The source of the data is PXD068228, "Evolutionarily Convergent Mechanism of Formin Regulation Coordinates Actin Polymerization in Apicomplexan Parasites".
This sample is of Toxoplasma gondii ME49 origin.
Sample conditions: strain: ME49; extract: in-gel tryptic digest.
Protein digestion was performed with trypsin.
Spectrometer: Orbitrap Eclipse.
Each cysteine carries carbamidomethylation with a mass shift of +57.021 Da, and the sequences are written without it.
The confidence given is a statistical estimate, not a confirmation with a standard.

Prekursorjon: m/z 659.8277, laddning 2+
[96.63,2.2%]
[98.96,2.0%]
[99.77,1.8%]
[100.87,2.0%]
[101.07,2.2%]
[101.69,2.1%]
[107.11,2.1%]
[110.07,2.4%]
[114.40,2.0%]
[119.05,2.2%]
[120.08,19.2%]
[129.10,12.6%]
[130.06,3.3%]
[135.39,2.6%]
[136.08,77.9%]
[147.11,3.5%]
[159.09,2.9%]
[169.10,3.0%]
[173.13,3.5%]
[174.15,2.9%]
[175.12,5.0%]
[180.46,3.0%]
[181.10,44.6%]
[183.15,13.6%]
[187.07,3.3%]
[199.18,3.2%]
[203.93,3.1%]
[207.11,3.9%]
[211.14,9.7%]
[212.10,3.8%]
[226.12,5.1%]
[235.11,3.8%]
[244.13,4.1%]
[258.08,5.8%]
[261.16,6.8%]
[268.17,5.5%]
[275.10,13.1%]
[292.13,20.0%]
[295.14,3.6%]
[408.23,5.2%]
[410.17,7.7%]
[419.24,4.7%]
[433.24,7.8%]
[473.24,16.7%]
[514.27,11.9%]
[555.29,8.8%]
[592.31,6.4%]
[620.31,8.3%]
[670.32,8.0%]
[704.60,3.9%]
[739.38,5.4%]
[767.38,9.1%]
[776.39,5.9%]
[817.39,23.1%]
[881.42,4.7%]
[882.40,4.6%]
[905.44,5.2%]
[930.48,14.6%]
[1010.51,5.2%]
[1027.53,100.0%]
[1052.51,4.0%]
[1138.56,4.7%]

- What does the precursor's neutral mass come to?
  1317.641 Da, i.e. (m/z − 1.00728) × 2.

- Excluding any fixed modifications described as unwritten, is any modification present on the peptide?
  None.

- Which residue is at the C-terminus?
  Lysine, symbol K.

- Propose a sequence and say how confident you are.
  YQPLFDFFNK
Conf.: 0.99
Other possibilities: none found

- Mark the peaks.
  101.07 imm Q, 120.08 imm F, 129.10 y1-H2O, 136.08 imm Y, 147.11 y1, 183.15 internal PL-CO, 211.14 internal PL, 226.12 internal QP, 244.13 y2-NH3, 261.16 y2, 275.10 b2-NH3, 292.13 b2, 408.23 y3, 410.17 internal FDF, 473.24 internal PLFD, 514.27 y8^2, 555.29 y4, 620.31 internal PLFDF, 670.32 y5, 767.38 internal PLFDFF, 817.39 y6, 930.48 y7, 1010.51 y8-NH3, 1027.53 y8, 1138.56 y9-NH3

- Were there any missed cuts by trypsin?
  Count: 0.